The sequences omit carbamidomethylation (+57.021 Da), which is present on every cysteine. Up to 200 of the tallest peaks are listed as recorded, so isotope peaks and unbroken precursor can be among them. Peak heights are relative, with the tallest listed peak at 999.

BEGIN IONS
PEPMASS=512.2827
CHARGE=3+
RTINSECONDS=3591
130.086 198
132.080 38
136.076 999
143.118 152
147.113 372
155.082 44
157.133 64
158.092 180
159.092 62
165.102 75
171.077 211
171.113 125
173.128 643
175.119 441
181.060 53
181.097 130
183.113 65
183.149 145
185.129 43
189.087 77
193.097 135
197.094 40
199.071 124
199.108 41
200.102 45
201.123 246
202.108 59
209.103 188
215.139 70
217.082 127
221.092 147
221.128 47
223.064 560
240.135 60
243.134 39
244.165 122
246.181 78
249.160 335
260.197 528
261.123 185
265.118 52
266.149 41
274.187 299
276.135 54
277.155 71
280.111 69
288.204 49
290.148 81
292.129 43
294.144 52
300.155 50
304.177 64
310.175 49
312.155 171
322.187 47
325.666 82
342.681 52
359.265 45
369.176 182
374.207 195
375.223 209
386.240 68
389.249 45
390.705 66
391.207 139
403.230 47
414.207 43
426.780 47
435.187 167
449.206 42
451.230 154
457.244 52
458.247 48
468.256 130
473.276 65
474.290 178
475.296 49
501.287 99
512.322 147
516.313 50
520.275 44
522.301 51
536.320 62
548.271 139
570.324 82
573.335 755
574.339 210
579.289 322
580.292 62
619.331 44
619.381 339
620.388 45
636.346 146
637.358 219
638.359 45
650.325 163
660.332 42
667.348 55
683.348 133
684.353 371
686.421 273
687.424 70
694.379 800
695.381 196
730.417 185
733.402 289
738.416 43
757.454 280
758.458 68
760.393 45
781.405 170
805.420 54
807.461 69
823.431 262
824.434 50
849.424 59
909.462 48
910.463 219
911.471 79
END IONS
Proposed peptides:
#1 HALEQAQALGIEVR - 0.99
Modified residues: none | Formula: C66H111N21O21 | Theoretical neutral mass: 1533.8263 Da | Mass error: -0.0 ppm | Explained intensity: 23% | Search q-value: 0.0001 | Protein: magnesium chelatase (KK1_009735, A0A151TTY9) | Protein positions: 924-937 | Species: Cajanus cajan | Observed mass: 1533.826 Da
Fragment ions:
- y1-NH3, 158.092
- y1, 175.119
- b2, 209.103
- y2, 274.187
- b5^2+, 290.148
- internal GIE, 300.155
- b3-H2O, 304.177
- b3, 322.187
- b6^2+, 325.666
- y3, 403.230
- b4, 451.230
- y4, 516.313
- y5, 573.335
- y5 isotope, 574.339
- b5, 579.289
- b5 isotope, 580.292
- b6, 650.325
- y6, 686.421
- y6 isotope, 687.424
- y7, 757.454
- y7 isotope, 758.458
- b8, 849.424

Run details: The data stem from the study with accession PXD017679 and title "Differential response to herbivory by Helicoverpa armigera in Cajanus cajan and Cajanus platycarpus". The sample material stems from Cajanus cajan. The sample: material: leaf. The enzyme used for digestion was trypsin. Spectra were acquired on Q Exactive HF.